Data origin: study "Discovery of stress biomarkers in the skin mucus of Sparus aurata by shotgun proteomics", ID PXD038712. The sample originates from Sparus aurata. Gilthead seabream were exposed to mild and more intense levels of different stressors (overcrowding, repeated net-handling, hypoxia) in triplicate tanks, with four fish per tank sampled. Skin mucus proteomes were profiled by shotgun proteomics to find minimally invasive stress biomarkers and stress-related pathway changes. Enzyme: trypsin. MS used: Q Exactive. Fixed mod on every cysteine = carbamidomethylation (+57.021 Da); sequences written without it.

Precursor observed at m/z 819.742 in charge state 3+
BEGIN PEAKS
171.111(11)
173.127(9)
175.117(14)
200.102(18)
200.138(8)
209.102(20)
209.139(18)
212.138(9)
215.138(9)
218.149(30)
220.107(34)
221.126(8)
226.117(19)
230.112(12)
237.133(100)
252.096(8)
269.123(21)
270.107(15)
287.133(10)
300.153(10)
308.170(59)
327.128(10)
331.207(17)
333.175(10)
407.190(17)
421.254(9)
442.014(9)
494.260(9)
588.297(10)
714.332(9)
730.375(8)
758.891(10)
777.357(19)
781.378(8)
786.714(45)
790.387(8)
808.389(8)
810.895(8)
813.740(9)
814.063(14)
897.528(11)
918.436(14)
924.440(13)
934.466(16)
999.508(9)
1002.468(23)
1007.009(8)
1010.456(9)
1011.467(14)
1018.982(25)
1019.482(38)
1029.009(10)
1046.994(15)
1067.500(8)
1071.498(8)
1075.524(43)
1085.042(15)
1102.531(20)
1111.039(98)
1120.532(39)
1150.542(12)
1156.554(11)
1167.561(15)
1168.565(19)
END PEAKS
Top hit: VHAISESNRFEAEIRQEQDAK
Reliability: 0.90
PTMs: none
Formula: C103H165N33O37
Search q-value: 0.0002
Species: Sparus aurata
Measured neutral mass: 2456.204 Da
Order taken from the database: S5-E13, I14-Q16, E17-Q18, A20-K21
Fragment assignments: b2 237.13 | y19^2 1111.04 | b3 308.17 | y20^3 786.71 | y18^2 1075.52 | b19^2 1120.53 | y17^2 13C 1019.48 | y2 218.15 | y17^2 1018.98 | internal HA 209.10 | y19-NH3^2 1102.53 | a2 209.14 | b16^2 934.47 | precursor-NH3^3 814.06 | y3 333.18 | y8^2 494.26 | precursor-H2O^3 813.74 | b4 421.25 | y2-H2O 200.14